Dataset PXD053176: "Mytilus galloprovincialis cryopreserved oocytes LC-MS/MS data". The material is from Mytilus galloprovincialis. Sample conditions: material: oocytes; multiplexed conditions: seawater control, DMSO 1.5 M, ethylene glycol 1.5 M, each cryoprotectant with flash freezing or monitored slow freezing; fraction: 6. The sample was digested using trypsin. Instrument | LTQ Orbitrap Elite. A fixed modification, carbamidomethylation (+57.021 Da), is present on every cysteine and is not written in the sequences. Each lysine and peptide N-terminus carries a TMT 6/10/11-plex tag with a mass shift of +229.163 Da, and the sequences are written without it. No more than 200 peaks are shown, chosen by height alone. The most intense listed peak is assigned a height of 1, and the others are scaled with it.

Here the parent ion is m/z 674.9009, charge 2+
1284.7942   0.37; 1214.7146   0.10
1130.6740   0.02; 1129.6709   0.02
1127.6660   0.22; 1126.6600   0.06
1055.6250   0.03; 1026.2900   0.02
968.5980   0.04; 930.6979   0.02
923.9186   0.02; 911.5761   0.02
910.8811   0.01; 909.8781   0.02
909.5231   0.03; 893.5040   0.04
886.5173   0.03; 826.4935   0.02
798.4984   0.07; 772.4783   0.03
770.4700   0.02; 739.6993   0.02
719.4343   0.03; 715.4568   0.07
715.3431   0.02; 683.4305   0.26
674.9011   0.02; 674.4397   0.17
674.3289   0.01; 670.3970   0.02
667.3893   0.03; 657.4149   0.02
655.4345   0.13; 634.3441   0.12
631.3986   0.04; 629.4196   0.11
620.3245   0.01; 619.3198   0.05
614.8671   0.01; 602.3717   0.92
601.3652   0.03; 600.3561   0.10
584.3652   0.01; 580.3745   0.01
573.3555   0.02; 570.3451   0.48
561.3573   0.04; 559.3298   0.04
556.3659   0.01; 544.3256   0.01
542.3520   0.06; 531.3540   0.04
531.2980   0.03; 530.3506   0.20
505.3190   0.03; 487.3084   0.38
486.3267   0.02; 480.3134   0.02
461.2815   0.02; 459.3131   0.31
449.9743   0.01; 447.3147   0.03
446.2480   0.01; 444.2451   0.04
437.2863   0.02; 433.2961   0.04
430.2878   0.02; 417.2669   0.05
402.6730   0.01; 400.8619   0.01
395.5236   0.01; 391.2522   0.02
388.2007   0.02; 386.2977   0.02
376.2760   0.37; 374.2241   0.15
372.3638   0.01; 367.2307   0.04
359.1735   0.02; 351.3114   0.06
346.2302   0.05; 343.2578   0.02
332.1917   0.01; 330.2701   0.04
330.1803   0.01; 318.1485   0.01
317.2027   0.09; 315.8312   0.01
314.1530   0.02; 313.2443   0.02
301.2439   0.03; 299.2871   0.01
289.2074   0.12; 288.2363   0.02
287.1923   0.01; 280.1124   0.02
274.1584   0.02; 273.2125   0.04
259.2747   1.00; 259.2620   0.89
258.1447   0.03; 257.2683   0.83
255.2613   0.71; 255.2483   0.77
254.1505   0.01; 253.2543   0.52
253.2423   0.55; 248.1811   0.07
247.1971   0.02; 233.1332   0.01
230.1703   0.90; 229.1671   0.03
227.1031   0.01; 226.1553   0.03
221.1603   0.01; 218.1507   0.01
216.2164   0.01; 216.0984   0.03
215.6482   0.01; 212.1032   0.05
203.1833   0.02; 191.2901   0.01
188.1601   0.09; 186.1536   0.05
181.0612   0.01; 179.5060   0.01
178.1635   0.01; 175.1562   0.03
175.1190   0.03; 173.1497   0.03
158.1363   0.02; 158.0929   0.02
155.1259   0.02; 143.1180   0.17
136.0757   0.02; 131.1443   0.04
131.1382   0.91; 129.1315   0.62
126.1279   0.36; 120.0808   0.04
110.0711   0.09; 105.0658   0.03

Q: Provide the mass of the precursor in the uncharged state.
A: First m/z − 1.00728, then × 2: 1347.787 Da.

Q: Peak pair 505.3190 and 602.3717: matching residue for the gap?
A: The two peaks differ by 97.0527; this matches proline (P), residue mass 97.0528.

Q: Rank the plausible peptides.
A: SGLM[Oxidation]IPEK
Estimated confidence: confident

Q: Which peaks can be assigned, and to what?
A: 126.1279 is reporter ion, 129.1315 is reporter ion, 131.1382 is reporter ion, 131.1443 is reporter ion, 230.1703 is cleaved tag, 289.2074 is a1, 317.2027 is b1, 346.2302 is a2, 374.2241 is b2, 376.2760 is y1, 459.3131 is a3, 487.3084 is b3, 505.3190 is y2, 570.3451 is b4-CH4SO, 584.3652 is y3-H2O, 602.3717 is y3, 634.3441 is b4, 674.9011 is precursor²⁺, 683.4305 is b5-CH4SO, 715.4568 is y4, 798.4984 is y5-CH4SO, 909.5231 is b7-CH4SO, 911.5761 is y6-CH4SO, 968.5980 is y7-CH4SO

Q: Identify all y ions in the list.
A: y1, y2, y3 and y4.

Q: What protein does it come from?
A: 10 kDa heat shock protein, mitochondrial (MGAL_10B046844, A0A8B6GRZ3), residues 28 to 35.